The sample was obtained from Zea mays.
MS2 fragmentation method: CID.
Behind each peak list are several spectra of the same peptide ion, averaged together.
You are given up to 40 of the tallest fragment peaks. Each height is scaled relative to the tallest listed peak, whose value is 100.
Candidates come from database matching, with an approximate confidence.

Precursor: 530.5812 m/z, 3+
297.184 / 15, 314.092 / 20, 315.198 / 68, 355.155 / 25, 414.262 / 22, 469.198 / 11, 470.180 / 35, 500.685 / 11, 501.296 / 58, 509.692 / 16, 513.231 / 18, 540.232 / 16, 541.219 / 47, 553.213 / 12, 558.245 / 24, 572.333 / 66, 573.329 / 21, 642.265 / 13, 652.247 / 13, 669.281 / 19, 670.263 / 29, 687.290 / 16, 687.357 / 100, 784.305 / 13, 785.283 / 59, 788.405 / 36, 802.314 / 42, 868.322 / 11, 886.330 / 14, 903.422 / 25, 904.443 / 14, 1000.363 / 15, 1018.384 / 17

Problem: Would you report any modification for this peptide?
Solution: Negative.

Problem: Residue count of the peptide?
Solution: Peptide length = 15 residues.

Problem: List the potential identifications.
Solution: QKDDAEDTDASVPAK
Confidence: secure

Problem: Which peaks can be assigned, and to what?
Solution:
687.36,y7
315.20,y3
572.33,y6
785.28,b7-NH3
501.30,y5
541.22,b5-NH3
802.31,b7
788.41,y8
470.18,b4-NH3
670.26,b6-NH3
355.16,b3-NH3
903.42,y9
558.25,b5
414.26,y4
573.33,y6+i
669.28,b6-H2O
1018.38,b9
687.29,b6
509.69,b9^2
540.23,b5-H2O
297.18,y3-H2O
1000.36,b9-H2O
886.33,b8-NH3
784.31,b7-H2O
469.20,b4-H2O
500.69,b9-H2O^2